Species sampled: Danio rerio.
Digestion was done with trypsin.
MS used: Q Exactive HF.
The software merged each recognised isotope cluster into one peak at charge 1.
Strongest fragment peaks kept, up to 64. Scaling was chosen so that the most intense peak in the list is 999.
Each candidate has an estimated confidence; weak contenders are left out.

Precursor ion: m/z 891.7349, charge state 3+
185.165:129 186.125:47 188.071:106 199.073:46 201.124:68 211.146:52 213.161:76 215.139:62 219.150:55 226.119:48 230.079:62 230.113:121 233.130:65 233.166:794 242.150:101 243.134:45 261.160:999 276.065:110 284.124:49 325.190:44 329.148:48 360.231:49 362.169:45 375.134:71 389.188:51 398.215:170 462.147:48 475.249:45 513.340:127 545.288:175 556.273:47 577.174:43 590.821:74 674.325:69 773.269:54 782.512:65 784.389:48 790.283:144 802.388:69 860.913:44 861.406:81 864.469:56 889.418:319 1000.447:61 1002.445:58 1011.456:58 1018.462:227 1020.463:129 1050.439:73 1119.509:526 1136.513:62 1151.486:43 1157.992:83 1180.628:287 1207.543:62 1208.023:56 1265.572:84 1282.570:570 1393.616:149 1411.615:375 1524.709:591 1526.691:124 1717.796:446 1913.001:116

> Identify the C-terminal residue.
Lysine, written K.

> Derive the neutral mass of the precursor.
A neutral mass of 2672.183 Da follows from (m/z − 1.00728) × 3.

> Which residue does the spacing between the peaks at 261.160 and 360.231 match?
The spacing comes out at 99.071. That corresponds to valine (V), residue mass 99.068.

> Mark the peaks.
[(261.160, "b2"), (233.166, "a2"), (1524.709, "y12"), (1282.570, "y10"), (1119.509, "y9"), (1411.615, "y11"), (889.418, "y7"), (1018.462, "y8"), (545.288, "y4"), (398.215, "y3"), (1393.616, "y11-H2O"), (185.165, "internal VL-CO"), (276.065, "internal DC(cam)"), (213.161, "internal VL"), (1050.439, "b8"), (375.134, "internal VDC(cam)"), (802.388, "y6"), (674.325, "y5"), (230.079, "internal DN"), (215.139, "internal LE-CO"), (1000.447, "y8-H2O"), (1011.456, "y16-NH3++"), (360.231, "b3"), (462.147, "internal DC(cam)W"), (329.148, "internal DNV"), (475.249, "b4"), (362.169, "internal FVD"), (243.134, "internal LE"), (577.174, "internal DC(cam)WD")]

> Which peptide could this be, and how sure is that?
LFVDC(cam)WDNVLEYTESQEFHNK
Assignment confidence: 99%
Close rivals: n/a

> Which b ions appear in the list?
b2, b3, b4 and b8.

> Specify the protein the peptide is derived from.
Si:ch211-288g17.4 (si:ch211-288g17.4, F6NMD4), residues 236 to 256.